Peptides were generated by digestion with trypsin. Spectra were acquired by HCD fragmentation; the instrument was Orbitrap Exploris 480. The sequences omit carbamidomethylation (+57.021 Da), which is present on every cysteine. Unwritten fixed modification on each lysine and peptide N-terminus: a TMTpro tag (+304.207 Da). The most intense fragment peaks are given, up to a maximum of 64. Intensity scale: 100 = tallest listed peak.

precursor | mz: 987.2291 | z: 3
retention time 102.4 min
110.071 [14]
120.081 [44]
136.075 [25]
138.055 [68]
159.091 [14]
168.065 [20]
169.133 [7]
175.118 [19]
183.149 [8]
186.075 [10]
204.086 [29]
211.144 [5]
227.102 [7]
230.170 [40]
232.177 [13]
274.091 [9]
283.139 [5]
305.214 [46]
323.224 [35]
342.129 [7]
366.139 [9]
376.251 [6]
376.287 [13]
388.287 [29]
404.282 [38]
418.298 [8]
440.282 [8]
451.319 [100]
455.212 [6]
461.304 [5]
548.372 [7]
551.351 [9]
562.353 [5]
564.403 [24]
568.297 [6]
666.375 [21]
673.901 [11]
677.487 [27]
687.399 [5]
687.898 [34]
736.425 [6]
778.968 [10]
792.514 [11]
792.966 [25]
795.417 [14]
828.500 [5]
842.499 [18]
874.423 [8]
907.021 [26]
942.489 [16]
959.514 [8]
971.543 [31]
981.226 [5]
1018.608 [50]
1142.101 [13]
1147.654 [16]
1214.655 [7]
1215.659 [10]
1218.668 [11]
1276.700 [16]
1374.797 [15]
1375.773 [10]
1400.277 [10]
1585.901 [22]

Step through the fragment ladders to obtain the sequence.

The precursor has m/z 987.2291 and charge 3+, which gives a neutral mass of 2958.665 Da.

y series, C-terminal residue first, counted from water plus a proton (19.018):
y1 451.319: +432.301 = K(+304.21)
y2 564.403: +113.084 = L/I
y3 677.487: +113.084 = L/I
y4 792.514: +115.027 = tentatively D
y6 1018.608: +226.094 = a gap that could be E + P
y7 1147.654: +129.046 = E
y8 1276.700: +129.046 = E
y9 1375.773: +99.073 = V
y11 1585.901: +210.128 = a gap that could be L/I + P
Delta mass, final y ion to intact peptide (MH+): 1373.77 = a gap, left open

b series, N-terminal end first, starting from the mass of a proton (1.007):
b1 404.282: +403.275 = V with the terminal +304.21
b2 551.351: +147.069 = F
b3 666.375: +115.024 = D
b4 795.417: +129.042 = E
b5 942.489: +147.072 = F
b6 1374.797: +432.308 = K(+304.21)

Putting the steps together: VFDEFK<210.128>VEE<226.094><115.027>LLK. This is not a full sequence. Read L as L or I.

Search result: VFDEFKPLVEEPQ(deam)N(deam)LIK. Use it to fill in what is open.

PL weighs 210.137, for the gap of 210.128.
PQ(deam) weighs 226.095, for the gap of 226.094.
N(deam) weighs 115.027, for the gap of 115.027.
Whole peptide: calculated 2958.678 Da, measured 2958.665.

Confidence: confident, 98%
Marked peaks:
- 451.319: y(1)
- 1018.608: y(6)
- 305.214: cleaved tag
- 120.081: Imm-F
- 404.282: b(1)
- 687.898: b(6) 2+
- 971.543: b(11) 2+
- 677.487: y(3)
- 907.021: b(10) 2+
- 792.966: b(8) 2+
- 564.403: y(2)
- 1585.901: y(11)
- 666.375: b(3)
- 842.499: b(9) 2+
- 1276.700: y(8)
- 1147.654: y(7)
- 942.489: b(5)
- 1374.797: b(6)
- 795.417: b(4)
- 1142.101: b(14) 2+
- 376.287: a(1)
- 792.514: y(4)
- 1375.773: y(9)
- 551.351: b(2)
- 183.149: PL-CO internal
- 227.102: EP internal
- 342.129: PQ(deam)N(deam) internal
- 455.212: VEEP internal
- 736.425: b(7) 2+
- 568.297: PLVEE internal
- 211.144: PL internal
- 981.226: precursor-H2O 3+